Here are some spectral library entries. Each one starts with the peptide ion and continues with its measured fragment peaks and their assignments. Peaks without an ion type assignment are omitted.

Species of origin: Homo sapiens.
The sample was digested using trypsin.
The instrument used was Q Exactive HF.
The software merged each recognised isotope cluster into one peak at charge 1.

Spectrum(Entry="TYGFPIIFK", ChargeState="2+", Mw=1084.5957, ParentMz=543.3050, productMz=[147.113, 183.149, 211.144, 237.123, 265.117, 294.180, 324.229, 407.265, 617.399, 821.488], abundance=[18, 18, 22, 100, 11, 17, 16, 12, 27, 18], label=["y1", "PI-CO internal", "PI internal", "a2", "b2", "y2", "PII internal", "y3", "y5", "y7"])
Confidence: 99%

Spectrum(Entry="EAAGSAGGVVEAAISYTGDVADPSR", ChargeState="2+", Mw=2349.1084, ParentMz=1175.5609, productMz=[175.118, 201.088, 359.203, 398.169, 416.176, 583.249, 601.252, 644.333, 682.308, 917.420, 1080.478, 1167.535, 1280.600, 1351.638, 1422.651, 1551.713, 1650.764, 1863.888], abundance=[12, 9, 100, 6, 6, 12, 7, 19, 11, 11, 8, 29, 21, 20, 15, 26, 43, 17], label=["y1", "b2", "y3", "b5-H2O", "b5", "b8-H2O", "b8", "y6", "b9-H2O", "y9", "y10", "y11", "y12", "y13", "y14", "y15", "y16", "y19"])
Confidence: 99%

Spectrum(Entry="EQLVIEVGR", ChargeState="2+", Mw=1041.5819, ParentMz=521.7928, productMz=[175.119, 215.113, 232.141, 240.097, 258.108, 314.180, 331.208, 353.182, 460.254, 573.335, 672.403, 785.487], abundance=[24, 8, 10, 51, 33, 7, 33, 42, 36, 100, 74, 74], label=["y1", "y2-NH3", "y2", "b2-H2O", "b2", "y3-NH3", "y3", "b3-H2O", "y4", "y5", "y6", "y7"])
Confidence: 90%

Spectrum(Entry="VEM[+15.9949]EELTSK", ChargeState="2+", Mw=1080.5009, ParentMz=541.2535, productMz=[147.113, 201.124, 229.118, 234.145, 335.193, 388.119, 406.127, 448.276, 577.319, 688.346, 706.359, 853.389, 918.446, 982.433], abundance=[34, 100, 47, 39, 58, 13, 30, 38, 26, 12, 45, 34, 45, 16], label=["y1", "a2", "b2", "y2", "y3", "EM[+15.9949]E-H2O internal", "EM[+15.9949]E internal", "y4", "y5", "y6-H2O", "y6", "y7", "y8-CH4SO", "y8"])
Confidence: 90%